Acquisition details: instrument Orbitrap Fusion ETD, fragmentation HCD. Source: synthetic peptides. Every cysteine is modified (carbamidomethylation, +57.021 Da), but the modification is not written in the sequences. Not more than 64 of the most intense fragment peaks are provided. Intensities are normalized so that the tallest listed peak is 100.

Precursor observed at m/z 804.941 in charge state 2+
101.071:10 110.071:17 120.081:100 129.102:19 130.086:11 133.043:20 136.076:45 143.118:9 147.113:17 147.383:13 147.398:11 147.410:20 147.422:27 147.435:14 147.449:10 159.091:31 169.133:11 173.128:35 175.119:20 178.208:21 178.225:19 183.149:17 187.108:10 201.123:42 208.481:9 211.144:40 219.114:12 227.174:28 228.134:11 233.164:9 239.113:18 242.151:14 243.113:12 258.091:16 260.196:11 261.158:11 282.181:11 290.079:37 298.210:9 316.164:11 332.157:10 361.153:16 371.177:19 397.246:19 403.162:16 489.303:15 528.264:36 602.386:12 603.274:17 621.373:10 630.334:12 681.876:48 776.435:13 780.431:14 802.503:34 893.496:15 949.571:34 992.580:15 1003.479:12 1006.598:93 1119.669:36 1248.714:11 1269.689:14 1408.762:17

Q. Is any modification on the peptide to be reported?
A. No reportable modification.

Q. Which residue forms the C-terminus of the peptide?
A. K, that is, lysine.

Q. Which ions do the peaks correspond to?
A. 147.11 = y1; 260.20 = y2; 489.30 = y4; 602.39 = y5; 802.50 = y7; 949.57 = y8; 1006.60 = y9; 1119.67 = y10; 1248.71 = y11; 1408.76 = y12; 201.12 = b2; 361.15 = b3; 603.27 = b5; 129.10 = y1-H2O; 130.09 = y1-NH3; 173.13 = a2; 403.16 = LCE internal; 101.07 = Imm-Q; 120.08 = Imm-F; 133.04 = Imm-C(cam)

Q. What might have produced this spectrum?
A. SLCELGFSILTQLK (confidence 90%)

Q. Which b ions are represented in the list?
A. b2, b3 and b5.

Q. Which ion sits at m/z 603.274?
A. m/z 603.274 is labelled b5, which refers to the first 5 residues (SLCEL), charge 1+.

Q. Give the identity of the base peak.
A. The peak at m/z 120.081 belongs to Imm-F, i.e. the immonium ion of phenylalanine.

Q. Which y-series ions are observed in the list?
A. y1, y2, y4, y5, y7, y8, y9, y10, y11 and y12.